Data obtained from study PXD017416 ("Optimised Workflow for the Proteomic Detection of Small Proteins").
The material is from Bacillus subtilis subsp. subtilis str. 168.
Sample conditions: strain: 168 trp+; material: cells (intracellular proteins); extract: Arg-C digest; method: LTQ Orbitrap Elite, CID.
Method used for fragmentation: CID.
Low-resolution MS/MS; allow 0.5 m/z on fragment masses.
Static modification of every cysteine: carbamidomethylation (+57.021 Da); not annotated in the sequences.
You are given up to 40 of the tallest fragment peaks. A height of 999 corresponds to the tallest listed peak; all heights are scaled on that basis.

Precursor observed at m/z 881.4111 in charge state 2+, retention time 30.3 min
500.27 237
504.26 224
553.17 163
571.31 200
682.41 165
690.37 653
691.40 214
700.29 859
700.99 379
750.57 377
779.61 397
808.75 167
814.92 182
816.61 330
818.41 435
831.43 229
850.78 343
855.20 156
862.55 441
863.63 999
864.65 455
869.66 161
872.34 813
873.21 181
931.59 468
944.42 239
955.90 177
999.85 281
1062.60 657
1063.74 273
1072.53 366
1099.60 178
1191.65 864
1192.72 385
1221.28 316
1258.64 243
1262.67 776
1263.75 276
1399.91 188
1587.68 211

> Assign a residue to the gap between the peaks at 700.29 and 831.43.
The gap comes to 131.14. The residue that fits is methionine (M), residue mass 131.04.

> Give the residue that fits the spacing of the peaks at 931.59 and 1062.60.
The step is 131.01; methionine (M) has residue mass 131.04 and matches it.

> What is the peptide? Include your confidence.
{"GFGTHAEMLQGETLDR": "99%"}

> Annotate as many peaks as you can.
  500.27 b5
  504.26 y4
  553.17 b6-H2O
  571.31 b6
  682.41 b7-H2O
  690.37 y6
  691.40 y6 isotope
  700.29 b7
  779.61 y14++
  818.41 y7
  831.43 b8
  872.34 prec-H2O++
  931.59 y8
  944.42 b9
  1062.60 y9
  1063.74 y9 isotope
  1072.53 b10
  1191.65 y10
  1192.72 y10 isotope
  1258.64 b12
  1262.67 y11
  1263.75 y11 isotope
  1587.68 b15